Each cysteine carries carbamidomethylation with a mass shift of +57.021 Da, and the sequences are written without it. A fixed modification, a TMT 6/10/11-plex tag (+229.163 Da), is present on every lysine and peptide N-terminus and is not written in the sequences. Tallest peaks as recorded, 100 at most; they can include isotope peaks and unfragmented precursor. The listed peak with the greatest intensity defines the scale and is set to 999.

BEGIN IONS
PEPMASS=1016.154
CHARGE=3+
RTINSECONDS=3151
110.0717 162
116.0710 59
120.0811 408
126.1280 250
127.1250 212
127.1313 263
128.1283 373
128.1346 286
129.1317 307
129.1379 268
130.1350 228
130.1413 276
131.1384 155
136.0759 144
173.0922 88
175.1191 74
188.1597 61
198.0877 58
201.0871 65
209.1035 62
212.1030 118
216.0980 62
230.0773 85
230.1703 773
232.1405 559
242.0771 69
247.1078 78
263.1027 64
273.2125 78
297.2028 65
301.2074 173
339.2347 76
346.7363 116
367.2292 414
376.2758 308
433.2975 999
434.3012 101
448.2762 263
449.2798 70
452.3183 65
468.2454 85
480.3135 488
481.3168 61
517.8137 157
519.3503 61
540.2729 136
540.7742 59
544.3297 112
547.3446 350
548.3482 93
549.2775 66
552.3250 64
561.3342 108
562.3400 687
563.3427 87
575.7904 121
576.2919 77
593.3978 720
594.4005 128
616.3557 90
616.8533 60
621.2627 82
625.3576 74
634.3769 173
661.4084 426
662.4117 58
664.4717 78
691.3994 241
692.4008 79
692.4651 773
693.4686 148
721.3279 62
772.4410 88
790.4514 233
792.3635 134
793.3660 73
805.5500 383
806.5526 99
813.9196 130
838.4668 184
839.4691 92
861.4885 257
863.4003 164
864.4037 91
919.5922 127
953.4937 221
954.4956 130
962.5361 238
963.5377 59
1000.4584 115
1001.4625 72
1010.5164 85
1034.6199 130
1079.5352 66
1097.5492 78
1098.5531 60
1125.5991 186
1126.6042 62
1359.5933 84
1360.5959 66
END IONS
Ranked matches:
1. AFVSGFDGSAGTAIITEEHAAM[Oxidation]W[Trp->Kynurenin]TDGR (high)
Mods: oxidation on M22 and oxidation to kynurenine on W23; Formula: C129[13C]4H201N34[15N]O45S; Calculated monoisotopic mass: 3045.4341 Da; Intensity explained: 45%; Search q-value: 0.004; Protein's organism: Mus musculus; Stretches of unproven order: A10-D25
Matched peaks: {"230.1703": "tag ion", "232.1405": "y2", "120.0811": "immonium F", "128.1283": "tag reporter", "547.3446": "b3", "129.1317": "tag reporter", "128.1346": "tag reporter", "130.1413": "tag reporter", "129.1379": "tag reporter", "127.1313": "tag reporter", "448.2762": "b2", "126.1280": "tag reporter", "691.3994": "b5", "130.1350": "tag reporter", "953.4937": "b7", "127.1250": "tag reporter", "838.4668": "b6", "634.3769": "b4", "301.2074": "b1", "863.4003": "y8-CH4SO", "110.0717": "immonium H", "131.1384": "tag reporter", "792.3635": "y7-CH4SO", "954.4956": "b7 isotope", "1000.4584": "y9-CH4SO", "548.3482": "b3 isotope", "839.4691": "b6 isotope", "864.4037": "y8-CH4SO isotope", "1010.5164": "b8", "1359.5933": "y12-CH4SO", "621.2627": "y5-NH3", "692.4008": "b5 isotope", "273.2125": "a1", "1097.5492": "b9", "175.1191": "y1", "793.3660": "y7-CH4SO isotope", "1001.4625": "y9-CH4SO isotope", "449.2798": "b2 isotope", "1079.5352": "b9-H2O", "1360.5959": "y12-CH4SO isotope", "721.3279": "y6-CH4SO", "216.0980": "y4-NH3 2+", "519.3503": "a3", "1098.5531": "b9 isotope"}

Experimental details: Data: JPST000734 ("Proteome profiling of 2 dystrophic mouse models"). Species: Mus musculus. Experimental condition: strain: C57BL/6 background; material: tibialis anterior muscle; health: mixed: healthy and Duchenne muscular dystrophy models; multiplexed genotypes: wild type, mdx, mdx52 (3 mice each); fraction: IEF fraction 28. Digestion of the proteins employed trypsin. Setup: Q Exactive, HCD.